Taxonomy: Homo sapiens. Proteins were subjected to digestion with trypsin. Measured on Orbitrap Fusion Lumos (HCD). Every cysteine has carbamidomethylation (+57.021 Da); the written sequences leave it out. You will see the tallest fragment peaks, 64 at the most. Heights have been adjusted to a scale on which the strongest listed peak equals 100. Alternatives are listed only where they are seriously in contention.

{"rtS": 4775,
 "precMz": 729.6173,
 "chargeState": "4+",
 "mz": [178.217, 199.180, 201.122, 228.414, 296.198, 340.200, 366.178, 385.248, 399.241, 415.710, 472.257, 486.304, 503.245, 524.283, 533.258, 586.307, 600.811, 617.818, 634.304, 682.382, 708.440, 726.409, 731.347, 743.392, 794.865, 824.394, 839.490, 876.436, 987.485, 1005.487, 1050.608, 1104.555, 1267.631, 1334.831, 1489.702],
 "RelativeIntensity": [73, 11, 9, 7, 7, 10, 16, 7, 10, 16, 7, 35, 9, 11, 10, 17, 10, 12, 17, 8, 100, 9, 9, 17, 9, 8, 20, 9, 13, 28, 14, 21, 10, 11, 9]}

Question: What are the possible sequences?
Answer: LHDVEHVLIDVGTGYYVEK[GG]TAEDAK
Confidence: 0.99

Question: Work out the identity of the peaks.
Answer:
201.122  y2-17
366.178  b3
415.710  b7^2+
472.257  b8^2+
503.245  y8^2+
533.258  y5
586.307  b10^2+
634.304  y6
731.347  b6
743.392  b14^2+
794.865  y13^2+
876.436  y7
987.485  y8-18
1005.487  y8
1104.555  y9
1267.631  y10

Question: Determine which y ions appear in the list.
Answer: y5, y6, y7, y8, y9, y10 and y13.

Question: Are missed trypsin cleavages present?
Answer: None present.

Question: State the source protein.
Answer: Prefoldin subunit 5 (PFDN5, Q99471), residues 76 to 100.

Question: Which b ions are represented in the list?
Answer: b3, b6, b7, b8, b10 and b14.